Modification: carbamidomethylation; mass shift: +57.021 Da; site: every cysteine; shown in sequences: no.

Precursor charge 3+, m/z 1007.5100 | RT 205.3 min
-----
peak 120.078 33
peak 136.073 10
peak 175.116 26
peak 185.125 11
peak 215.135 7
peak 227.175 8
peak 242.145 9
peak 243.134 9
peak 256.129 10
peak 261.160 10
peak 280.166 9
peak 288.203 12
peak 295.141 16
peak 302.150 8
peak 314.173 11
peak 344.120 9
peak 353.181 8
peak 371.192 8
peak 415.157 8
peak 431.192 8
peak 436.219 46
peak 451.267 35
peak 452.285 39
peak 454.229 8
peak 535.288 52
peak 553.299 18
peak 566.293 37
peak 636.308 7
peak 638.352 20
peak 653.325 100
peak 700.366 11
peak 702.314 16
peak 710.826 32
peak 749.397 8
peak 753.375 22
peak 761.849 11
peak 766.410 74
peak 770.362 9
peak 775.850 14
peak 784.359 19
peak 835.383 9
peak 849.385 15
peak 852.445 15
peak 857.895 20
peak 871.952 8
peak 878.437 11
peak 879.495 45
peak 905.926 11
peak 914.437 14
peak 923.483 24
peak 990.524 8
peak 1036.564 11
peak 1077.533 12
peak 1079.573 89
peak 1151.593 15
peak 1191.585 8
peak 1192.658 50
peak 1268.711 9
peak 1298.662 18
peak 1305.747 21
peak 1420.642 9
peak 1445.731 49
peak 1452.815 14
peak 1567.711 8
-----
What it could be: {"IEQLHQEQANNDFFLLAELLSDYIR via the M+1 peak": "90%"}
Modified residues: none
Formula: C136H207N35O43
Share of listed intensity explained: 58%
Backbone bonds with an ion: 17 of 24
Neutral mass: 3019.508 Da (M+1 peak)
Fragment matches:
-----
peak 120.078 33 "?"
peak 136.073 10 "?"
peak 175.116 26 "?"
peak 185.125 11 "?"
peak 215.135 7 "?"
peak 227.175 8 "LL internal"
peak 242.145 9 "?"
peak 243.134 9 "b2"
peak 256.129 10 "?"
peak 261.160 10 "FL internal"
peak 280.166 9 "?"
peak 288.203 12 "y2"
peak 295.141 16 "?"
peak 302.150 8 "?"
peak 314.173 11 "LAE internal"
peak 344.120 9 "NND internal"
peak 353.181 8 "b3-H2O"
peak 371.192 8 "b3"
peak 415.157 8 "ANND internal"
peak 431.192 8 "?"
peak 436.219 46 "?"
peak 451.267 35 "y3"
peak 452.285 39 "?"
peak 454.229 8 "?"
peak 535.288 52 "?"
peak 553.299 18 "?"
peak 566.293 37 "y4"
peak 636.308 7 "?"
peak 638.352 20 "?"
peak 653.325 100 "y5"
peak 700.366 11 "?"
peak 702.314 16 "b12-NH3 2+"
peak 710.826 32 "b12 2+"
peak 749.397 8 "b6"
peak 753.375 22 "?"
peak 761.849 11 "?"
peak 766.410 74 "y6"
peak 770.362 9 "?"
peak 775.850 14 "b13-NH3 2+"
peak 784.359 19 "b13 2+"
peak 835.383 9 "?"
peak 849.385 15 "b14-NH3 2+"
peak 852.445 15 "?"
peak 857.895 20 "b14 2+"
peak 871.952 8 "?"
peak 878.437 11 "b7"
peak 879.495 45 "y7"
peak 905.926 11 "b15-NH3 2+"
peak 914.437 14 "b15 2+"
peak 923.483 24 "?"
peak 990.524 8 "y8-H2O"
peak 1036.564 11 "?"
peak 1077.533 12 "b9"
peak 1079.573 89 "y9"
peak 1151.593 15 "?"
peak 1191.585 8 "b10"
peak 1192.658 50 "y10"
peak 1268.711 9 "?"
peak 1298.662 18 "?"
peak 1305.747 21 "y11"
peak 1420.642 9 "b12"
peak 1445.731 49 "?"
peak 1452.815 14 "y12"
peak 1567.711 8 "b13"
-----

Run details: The analysed material came from Homo sapiens. Recorded for this sample: material: cells. The digestion used trypsin. Fragment ions were generated by HCD.